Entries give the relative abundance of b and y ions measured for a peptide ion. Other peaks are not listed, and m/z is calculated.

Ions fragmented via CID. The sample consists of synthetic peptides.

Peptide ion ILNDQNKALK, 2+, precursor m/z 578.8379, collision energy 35
227.175 10 b2
260.197 8 y2
331.234 8 y3
341.218 5 b3
408.732 5 y7++
449.243 5 b8++
456.245 10 b4
459.329 5 y4
465.754 100 y8++
505.785 8 b9++
522.296 62 y9++
573.372 5 y5
701.430 20 y6
816.457 20 y7
826.442 5 b7
897.479 15 b8
930.500 50 y8
1010.563 35 b9

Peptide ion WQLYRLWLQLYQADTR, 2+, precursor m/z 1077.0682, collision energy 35
428.229 3 b3
590.289 3 y5
591.293 2 b4
747.394 9 b5
753.353 8 y6
781.926 3 y12++
860.478 5 b6
863.457 3 y13++
866.437 8 y7
919.999 6 y14++
984.029 2 y15++
994.495 11 y8
1046.557 17 b7
1107.579 11 y9
1159.641 9 b8
1287.700 11 b9
1293.659 17 y10
1400.784 9 b10
1406.743 17 y11
1563.847 9 b11
1691.906 6 b12
1762.943 3 b13
1877.970 100 b14
1979.017 3 b15

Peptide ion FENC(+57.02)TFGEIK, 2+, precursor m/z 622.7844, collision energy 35
260.197 16 y2
277.118 36 b2
389.239 4 y3
391.161 9 b3
446.261 25 y4
484.729 27 y8++
549.250 5 y9++
551.192 8 b4
593.329 23 y5
652.240 4 b5
694.377 31 y6
799.308 5 b6
854.408 29 y7
856.329 2 b7
968.451 100 y8
985.372 9 b8
1097.493 6 y9
1098.456 11 b9

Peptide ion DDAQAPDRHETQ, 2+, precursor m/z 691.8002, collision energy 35
231.061 6 b2
248.124 7 y2
302.098 4 b3
377.167 3 y3
430.157 9 b4
441.707 3 y7++
477.225 9 y8++
501.194 38 b5
503.720 9 b9++
541.255 4 y9++
568.242 21 b10++
576.773 85 y10++
598.247 7 b6
618.766 100 b11++
634.287 49 y11++
670.327 90 y5
785.354 3 y6
869.375 3 b8
882.406 90 y7
953.444 22 y8
1006.434 15 b9
1081.502 3 y9
1135.476 16 b10
1152.539 3 y10
1236.524 22 b11

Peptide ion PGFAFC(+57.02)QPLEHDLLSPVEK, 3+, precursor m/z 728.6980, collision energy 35
276.155 4 y2
302.150 14 b3
373.187 13 b4
375.224 2 y3
450.755 1 y8++
472.277 18 y4
519.285 15 y9++
520.255 17 b5
559.309 19 y5
583.806 6 y10++
640.348 4 y11++
642.795 11 b11++
672.393 16 y6
680.286 12 b6
688.875 50 y12++
700.309 34 b12++
752.904 3 y13++
756.851 13 b13++
785.477 17 y7
808.345 14 b7
813.393 8 b14++
832.919 52 y14++
856.909 7 b15++
900.504 20 y8
905.397 9 b8
906.453 100 y15++
941.972 78 y16++
954.969 5 b17++
1015.506 46 y17++
1018.482 6 b9
1019.491 11 b18++
1037.563 14 y9
1044.017 54 y18++
1147.524 10 b10
1166.605 6 y10
1376.742 10 y12
1625.778 2 b14

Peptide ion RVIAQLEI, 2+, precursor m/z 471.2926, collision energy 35
256.177 1 b2
261.145 7 y2
341.224 12 b6++
369.261 8 b3
374.229 12 y3
405.745 100 b7++
440.298 5 b4
502.287 3 y4
568.357 22 b5
573.324 5 y5
681.441 27 b6
810.483 52 b7

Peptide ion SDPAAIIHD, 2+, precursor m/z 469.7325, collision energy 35
203.066 5 b2
271.104 3 y2
368.703 100 y7++
371.156 2 b4
384.188 4 y3
403.214 2 b8++
426.217 1 y8++
442.193 5 b5
497.272 4 y4
555.277 3 b6
568.309 3 y5
639.346 1 y6
668.361 4 b7
736.399 12 y7
805.420 1 b8

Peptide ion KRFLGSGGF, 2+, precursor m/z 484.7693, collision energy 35
166.086 73 y1
223.108 49 y2
280.129 25 y3
285.203 23 b2
301.692 3 b5++
345.208 14 b6++
367.161 13 y4
373.719 25 b7++
402.230 100 b8++
424.183 38 y5
432.272 13 b3
537.267 11 y6
545.356 80 b4
602.377 44 b5
684.335 27 y7
689.409 25 b6
746.431 45 b7
803.452 52 b8
840.436 38 y8

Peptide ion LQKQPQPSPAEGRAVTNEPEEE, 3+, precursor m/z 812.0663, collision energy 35
277.103 2 y2
498.303 8 b4
503.198 24 y4
538.298 1 b10++
595.356 1 b5
602.820 3 b11++
631.330 1 b12++
632.241 5 y5
709.381 5 b13++
715.823 3 y13++
723.415 12 b6
744.900 5 b14++
746.284 6 y6
764.350 27 y14++
794.434 42 b15++
844.958 13 b16++
847.332 8 y7
856.392 24 y16++
901.979 25 b17++
907.500 5 b8
946.400 1 y8
966.500 100 b18++
968.948 24 y18++
1004.552 5 b9
1015.027 3 b19++
1032.977 7 y19++
1079.548 33 b20++
1097.025 28 y20++
1144.069 25 b21++
1230.560 4 y11
1527.692 2 y14

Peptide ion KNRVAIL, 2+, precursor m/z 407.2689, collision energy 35
132.102 6 y1
245.186 8 y2
285.180 5 b5++
341.722 70 b6++
399.246 100 b3
498.315 4 b4
569.352 14 b5
571.393 4 y5
682.436 12 b6
685.436 28 y6

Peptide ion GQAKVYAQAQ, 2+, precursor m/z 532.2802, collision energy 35
186.087 5 b2
218.114 44 y2
257.124 8 b3
346.172 18 y3
385.219 7 b4
404.222 2 y7++
417.209 59 y4
423.727 13 b8++
439.740 4 y8++
459.246 22 b9++
484.288 36 b5
503.769 8 y9++
580.273 35 y5
647.351 89 b6
679.341 12 y6
718.388 36 b7
807.436 10 y7
846.447 100 b8
878.473 20 y8
917.484 76 b9

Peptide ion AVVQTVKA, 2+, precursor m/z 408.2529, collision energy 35
171.113 37 b2
218.150 15 y2
270.181 10 b3
317.218 9 y3
323.200 38 y6++
363.729 85 b7++
372.734 4 y7++
398.240 25 b4
418.266 13 y4
499.287 6 b5
546.325 27 y5
598.356 44 b6
645.393 100 y6
726.451 14 b7
744.461 2 y7

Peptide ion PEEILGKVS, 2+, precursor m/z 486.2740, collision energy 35
205.118 10 y2
227.103 38 b2
333.213 4 y3
356.145 30 b3
373.226 23 y7++
384.219 9 b7++
390.235 38 y4
433.753 100 b8++
437.748 2 y8++
469.229 39 b4
503.319 27 y5
582.313 27 b5
616.403 18 y6
639.335 9 b6
745.445 60 y7
767.430 39 b7
866.498 10 b8
874.488 6 y8